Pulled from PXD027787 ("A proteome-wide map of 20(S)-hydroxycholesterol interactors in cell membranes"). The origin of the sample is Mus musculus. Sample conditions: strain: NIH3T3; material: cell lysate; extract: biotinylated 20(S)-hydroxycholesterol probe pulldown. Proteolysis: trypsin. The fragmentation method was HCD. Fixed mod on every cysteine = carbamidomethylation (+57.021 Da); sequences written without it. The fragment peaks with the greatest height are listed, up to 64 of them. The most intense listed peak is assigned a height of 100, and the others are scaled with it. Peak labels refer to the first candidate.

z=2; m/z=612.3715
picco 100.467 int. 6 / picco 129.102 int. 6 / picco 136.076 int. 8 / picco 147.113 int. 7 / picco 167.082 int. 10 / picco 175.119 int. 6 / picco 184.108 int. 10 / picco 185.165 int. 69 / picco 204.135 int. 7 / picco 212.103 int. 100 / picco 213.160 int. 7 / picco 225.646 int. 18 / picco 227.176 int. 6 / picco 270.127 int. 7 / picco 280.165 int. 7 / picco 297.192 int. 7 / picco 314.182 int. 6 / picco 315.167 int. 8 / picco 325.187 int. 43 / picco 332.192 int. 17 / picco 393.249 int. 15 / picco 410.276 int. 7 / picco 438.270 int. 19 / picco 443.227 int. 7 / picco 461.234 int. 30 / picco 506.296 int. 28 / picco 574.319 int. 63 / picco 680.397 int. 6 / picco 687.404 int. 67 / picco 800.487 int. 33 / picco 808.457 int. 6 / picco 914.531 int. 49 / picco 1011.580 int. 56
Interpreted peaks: {"147.113": "y(1)", "204.135": "y(2)", "332.192": "y(3)", "461.234": "y(4)", "574.319": "y(5)", "687.404": "y(6)", "800.487": "y(7)", "914.531": "y(8)", "1011.580": "y(9)", "506.296": "y(9)++", "213.160": "b(2)", "129.102": "y(1)-H2O", "314.182": "y(3)-H2O", "315.167": "y(3)-NH3", "443.227": "y(4)-H2O", "185.165": "a(2)", "184.108": "internal PN-CO", "212.103": "internal PN", "227.176": "internal IL", "325.187": "internal PNI", "438.270": "internal PNIL", "680.397": "internal PNILLE"}
Best hit: IVPNILLEQGK (99%)
Formula: C56H98N14O16 | Calculated monoisotopic mass: 1222.7285 Da | Error: -0.1 ppm | Matched intensity: 87% | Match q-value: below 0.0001 | Protein: Citrate synthase, mitochondrial (Cs, Q9CZU6) | Protein positions: 383-393 | Measured neutral mass: 1222.728 Da | Order taken from the database: I1-V2